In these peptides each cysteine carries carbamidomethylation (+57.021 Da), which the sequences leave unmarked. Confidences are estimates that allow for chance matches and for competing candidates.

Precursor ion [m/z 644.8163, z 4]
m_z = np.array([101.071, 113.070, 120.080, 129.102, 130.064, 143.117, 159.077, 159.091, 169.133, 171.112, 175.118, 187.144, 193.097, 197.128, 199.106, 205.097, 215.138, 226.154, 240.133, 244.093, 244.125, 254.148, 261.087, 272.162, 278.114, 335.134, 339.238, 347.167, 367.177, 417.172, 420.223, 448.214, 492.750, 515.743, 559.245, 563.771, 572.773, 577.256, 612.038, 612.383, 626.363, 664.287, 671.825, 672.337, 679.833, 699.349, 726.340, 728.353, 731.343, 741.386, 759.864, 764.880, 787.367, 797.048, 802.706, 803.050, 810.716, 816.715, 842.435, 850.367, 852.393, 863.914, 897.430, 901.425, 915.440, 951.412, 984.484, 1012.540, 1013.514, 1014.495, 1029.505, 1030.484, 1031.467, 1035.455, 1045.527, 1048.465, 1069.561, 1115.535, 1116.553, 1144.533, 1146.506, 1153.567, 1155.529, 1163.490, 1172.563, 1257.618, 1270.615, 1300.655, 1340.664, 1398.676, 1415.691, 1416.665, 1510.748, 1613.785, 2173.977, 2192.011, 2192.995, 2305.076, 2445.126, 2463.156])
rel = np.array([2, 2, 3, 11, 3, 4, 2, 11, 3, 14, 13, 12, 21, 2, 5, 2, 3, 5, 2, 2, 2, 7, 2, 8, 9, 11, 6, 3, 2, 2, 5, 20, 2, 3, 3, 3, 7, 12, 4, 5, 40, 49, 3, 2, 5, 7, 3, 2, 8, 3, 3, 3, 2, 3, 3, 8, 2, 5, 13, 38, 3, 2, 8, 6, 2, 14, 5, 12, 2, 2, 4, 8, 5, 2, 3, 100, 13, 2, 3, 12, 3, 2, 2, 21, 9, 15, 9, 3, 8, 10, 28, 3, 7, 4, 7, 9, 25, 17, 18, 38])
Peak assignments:
101.07  immonium Q
120.08  immonium F
143.12  a2
159.08  int GT
159.09  immonium W
171.11  b2
175.12  y1
187.14  int TI-CO
197.13  int TI-H2O
199.11  int PT
215.14  int TI
244.09  int NE
254.15  b3-H2O
272.16  b3
347.17  y3
417.17  y7-NH3²⁺
448.21  y4
559.25  y5-H2O
577.26  y5
664.29  y6
731.34  y18³⁺
802.71  y20³⁺
850.37  y7
951.41  y8
1030.48  y17-H2O²⁺
1048.47  y9
1115.54  b19²⁺
1144.53  y19-NH3²⁺
1163.49  y10
1510.75  b13-H2O
2173.98  y18-H2O
2192.01  y18
2305.08  y19
2445.13  y21-H2O
2463.16  y21
Putative peptide: LGTINERPEFQKDPTWSETGDR
P(correct): 0.99
Modifications: none | Molecular formula: C111H170N32O39 | Bond coverage: 13 of 21 | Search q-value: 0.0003 | Observed mass: 2575.236 Da | Order taken from the database: N5-K12, G20-D21

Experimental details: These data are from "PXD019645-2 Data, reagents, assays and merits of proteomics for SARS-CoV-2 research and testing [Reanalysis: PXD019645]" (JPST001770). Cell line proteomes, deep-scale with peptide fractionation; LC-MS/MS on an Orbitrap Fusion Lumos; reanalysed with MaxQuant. Digest: trypsin. MS instrument: Orbitrap Fusion Lumos.